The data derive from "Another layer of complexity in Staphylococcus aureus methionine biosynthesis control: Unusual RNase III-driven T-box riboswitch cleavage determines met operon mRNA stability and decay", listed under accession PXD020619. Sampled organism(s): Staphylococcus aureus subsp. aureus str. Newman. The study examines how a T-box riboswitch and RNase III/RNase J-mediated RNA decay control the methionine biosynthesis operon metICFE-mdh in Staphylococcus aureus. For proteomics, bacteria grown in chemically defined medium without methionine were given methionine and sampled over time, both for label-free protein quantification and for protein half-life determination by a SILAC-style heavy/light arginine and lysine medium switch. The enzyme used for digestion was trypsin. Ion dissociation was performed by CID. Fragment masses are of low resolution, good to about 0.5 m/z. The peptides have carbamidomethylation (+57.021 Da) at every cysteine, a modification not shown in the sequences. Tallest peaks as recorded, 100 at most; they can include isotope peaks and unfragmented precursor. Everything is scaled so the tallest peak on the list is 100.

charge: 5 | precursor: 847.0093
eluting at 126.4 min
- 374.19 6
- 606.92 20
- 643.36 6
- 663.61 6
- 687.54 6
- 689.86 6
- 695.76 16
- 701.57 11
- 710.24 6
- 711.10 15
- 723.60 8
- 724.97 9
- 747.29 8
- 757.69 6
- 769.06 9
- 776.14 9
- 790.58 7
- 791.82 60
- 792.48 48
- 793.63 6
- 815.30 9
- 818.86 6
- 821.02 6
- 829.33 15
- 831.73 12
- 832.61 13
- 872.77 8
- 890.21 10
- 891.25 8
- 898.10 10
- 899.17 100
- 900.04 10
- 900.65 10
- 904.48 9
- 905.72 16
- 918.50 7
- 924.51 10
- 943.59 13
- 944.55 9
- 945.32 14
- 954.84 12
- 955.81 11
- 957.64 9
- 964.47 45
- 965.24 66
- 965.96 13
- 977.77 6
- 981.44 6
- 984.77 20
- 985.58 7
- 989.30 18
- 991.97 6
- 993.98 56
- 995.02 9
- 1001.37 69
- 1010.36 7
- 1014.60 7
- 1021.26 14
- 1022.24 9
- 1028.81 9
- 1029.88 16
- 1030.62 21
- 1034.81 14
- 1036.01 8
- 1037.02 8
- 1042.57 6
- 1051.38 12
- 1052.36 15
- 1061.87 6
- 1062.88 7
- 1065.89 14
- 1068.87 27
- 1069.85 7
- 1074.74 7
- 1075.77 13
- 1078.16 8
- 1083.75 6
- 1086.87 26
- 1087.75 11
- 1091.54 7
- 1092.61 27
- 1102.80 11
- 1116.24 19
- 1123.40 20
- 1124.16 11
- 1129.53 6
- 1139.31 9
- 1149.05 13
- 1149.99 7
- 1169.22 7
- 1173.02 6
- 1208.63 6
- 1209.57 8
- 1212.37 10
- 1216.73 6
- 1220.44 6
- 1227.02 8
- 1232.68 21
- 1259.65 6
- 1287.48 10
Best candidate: MEIYADYAATTPVK(+8)PEVVDAMMTIYNSHYGNPSSIHAK(+8)
Est. probability: 99%
Mods: a heavy SILAC label on K14 and a heavy SILAC label on K38; Molecular formula: C175[13C]12H284N42[15N]4O59S3; Monoisotopic mass: 4230.0083 Da; Share of listed intensity explained: 32%; Cleavages seen: 13 of 37; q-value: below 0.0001; From protein: cysteine desulfurase (NWMN_1524, A0A0H3KD37); Order not shown by the fragments: M1-I3, Y4-Y7, P12-E16, A20-M21, T23-I24, Y25-Y29, G30-N31, P32-K38
Peak labels: y7 (747.29) | y9 +GN (918.50) | y14 2+ (791.82) | y16 2+ +TI (899.17) | y17 2+ +M (964.47) | y19 2+ +AM (1065.89) | y20 2+ +D (1123.40) | y22 3+ +VV (815.30) | y27 3+ (1001.37) | y29 3+ +TT (1068.87) | y31 3+ +AA (1116.24) | b3 +MEI (374.19) | b10 (1129.53) | b18 2+ (993.98) | b9-H2O (1010.36)